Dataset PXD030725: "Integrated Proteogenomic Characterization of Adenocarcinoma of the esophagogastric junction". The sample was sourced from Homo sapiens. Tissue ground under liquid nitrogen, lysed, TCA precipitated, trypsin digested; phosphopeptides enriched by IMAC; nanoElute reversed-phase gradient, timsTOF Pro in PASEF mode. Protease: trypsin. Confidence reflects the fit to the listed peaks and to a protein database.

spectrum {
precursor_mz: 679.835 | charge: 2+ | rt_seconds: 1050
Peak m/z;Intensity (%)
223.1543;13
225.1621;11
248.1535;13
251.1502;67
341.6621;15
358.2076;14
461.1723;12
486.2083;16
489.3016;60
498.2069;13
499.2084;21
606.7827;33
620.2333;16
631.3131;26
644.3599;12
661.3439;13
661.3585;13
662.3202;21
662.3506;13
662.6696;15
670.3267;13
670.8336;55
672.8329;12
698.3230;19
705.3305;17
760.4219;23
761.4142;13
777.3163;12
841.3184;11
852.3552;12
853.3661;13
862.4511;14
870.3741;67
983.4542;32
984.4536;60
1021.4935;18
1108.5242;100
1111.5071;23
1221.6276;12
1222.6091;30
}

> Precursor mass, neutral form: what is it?
The expression (m/z − 1.00728) × 2 evaluates to 1357.655 Da.

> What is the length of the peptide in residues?
Its length is 12 residues.

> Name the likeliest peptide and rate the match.
HLSC(+57.02)TVGDLQTK
Probability correct: 99%

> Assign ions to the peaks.
mz,ion
1108.5242,y10
251.1502,b2
870.3741,b8
489.3016,y4
670.8336,p-18(2+)
606.7827,b11(2+)
983.4542,b9
1111.5071,b10
760.4219,y7
698.3230,b6
1021.4935,y9
358.2076,y3-18
498.2069,b4
853.3661,b8-18 13C
223.1543,a2
670.3267,a6
661.3585,y6
1221.6276,y11
852.3552,b8-18

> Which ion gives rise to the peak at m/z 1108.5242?
The ion y10 gives the peak at m/z 1108.5242; it corresponds to the last 10 residues (SCTVGDLQTK), charge 1+.

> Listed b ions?
b2, b4, b6, b8, b9, b10 and b11.

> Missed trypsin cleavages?
Zero missed sites.